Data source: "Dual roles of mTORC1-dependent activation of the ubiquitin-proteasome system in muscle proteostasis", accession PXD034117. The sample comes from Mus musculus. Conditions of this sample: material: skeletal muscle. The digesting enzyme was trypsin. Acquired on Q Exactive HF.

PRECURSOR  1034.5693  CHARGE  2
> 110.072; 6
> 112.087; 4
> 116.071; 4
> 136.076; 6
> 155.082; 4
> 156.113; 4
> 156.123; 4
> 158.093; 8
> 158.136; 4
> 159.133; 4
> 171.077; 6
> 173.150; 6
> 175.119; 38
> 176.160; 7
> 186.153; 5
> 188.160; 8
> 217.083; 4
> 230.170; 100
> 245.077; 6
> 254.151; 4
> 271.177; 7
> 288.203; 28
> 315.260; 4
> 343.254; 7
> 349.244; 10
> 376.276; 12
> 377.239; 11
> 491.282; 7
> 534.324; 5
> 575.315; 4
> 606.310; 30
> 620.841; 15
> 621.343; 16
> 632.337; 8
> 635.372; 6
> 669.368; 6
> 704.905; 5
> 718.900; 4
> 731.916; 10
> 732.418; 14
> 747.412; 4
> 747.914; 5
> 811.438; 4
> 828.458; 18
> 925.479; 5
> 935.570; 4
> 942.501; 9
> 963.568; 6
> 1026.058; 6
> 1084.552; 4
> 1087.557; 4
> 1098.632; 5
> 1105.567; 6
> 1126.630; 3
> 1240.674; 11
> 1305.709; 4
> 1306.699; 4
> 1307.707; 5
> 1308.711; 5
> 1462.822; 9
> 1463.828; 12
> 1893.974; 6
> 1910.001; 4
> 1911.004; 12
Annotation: 175.119 y1, 288.203 y2, 575.315 y5, 632.337 y6, 828.458 y8, 942.501 y9, 1105.567 y10, 1462.822 y11, 731.916 y11^2+, 377.239 b1, 491.282 b2, 606.310 b3, 963.568 b4, 1126.630 b5, 1240.674 b6, 669.368 b7^2+, 718.900 b8^2+, 747.412 b9^2+, 158.093 y1-17, 271.177 y2-17, 811.438 y8-17, 925.479 y9-17, 1087.557 y10-18, 349.244 a1, 935.570 a4, 1098.632 a5, 1026.058 precursor-17^2+, 217.083 internal SE, 254.151 internal PVG, 635.372 internal K[TMT6plex]YN, 112.087 immonium R-17, 136.076 immonium Y, 230.170 intact tag, 732.418 y11^2+ isotope, 747.914 b9^2+ isotope, 1463.828 y11 isotope
Candidates:
- [TMT6plex]-FNDK[TMT6plex]YNPVGASELR, probability 99%
PTMs: a TMT 6/10/11-plex tag on the N-terminus and a TMT 6/10/11-plex tag on K4; Chemical formula: C87[13C]8H148N22[15N]2O27; Calculated monoisotopic mass: 2067.1155 Da; Matched intensity: 71%; Bonds covered: 11 of 13; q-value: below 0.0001; Source protein: AMP deaminase 1 (Ampd1, Q3V1D3); Order taken from the database: A10-E12